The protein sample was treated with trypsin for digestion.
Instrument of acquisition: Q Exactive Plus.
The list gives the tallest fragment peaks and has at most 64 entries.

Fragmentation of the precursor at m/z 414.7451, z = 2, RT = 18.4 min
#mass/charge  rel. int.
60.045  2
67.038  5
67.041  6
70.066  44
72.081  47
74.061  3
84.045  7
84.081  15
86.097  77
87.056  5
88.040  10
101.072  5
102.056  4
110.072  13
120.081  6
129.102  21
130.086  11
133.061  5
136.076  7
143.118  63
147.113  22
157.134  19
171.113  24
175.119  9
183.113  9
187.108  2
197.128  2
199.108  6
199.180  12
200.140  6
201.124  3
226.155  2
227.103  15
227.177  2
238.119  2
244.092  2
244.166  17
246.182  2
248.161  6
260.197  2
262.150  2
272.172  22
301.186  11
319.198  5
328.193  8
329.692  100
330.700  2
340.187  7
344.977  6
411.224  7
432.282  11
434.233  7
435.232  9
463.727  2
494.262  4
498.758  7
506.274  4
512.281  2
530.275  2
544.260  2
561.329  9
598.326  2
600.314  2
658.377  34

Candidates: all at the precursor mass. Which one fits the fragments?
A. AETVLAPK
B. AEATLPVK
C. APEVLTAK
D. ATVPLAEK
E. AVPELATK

E
Per candidate, the matched b and y ions number 2 for A, 2 for B, 4 for C, 1 for D and 8 for E.

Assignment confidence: confident
Identified fragments:
70.066: P immonium
72.081: V immonium
74.061: T immonium
84.045: E-H2O immonium
84.081: K-NH3 immonium
86.097: L/I immonium
102.056: E immonium
129.102: y1-H2O
130.086: y1-NH3
143.118: a2
147.113: y1
171.113: b2
197.128: int(VP)
199.108: int(PE-CO)
227.103: int(PE)
248.161: y2
301.186: y3-H2O
319.198: y3
329.692: y6²⁺
340.187: int(PEL)
411.224: int(PELA)
432.282: y4
561.329: y5
658.377: y6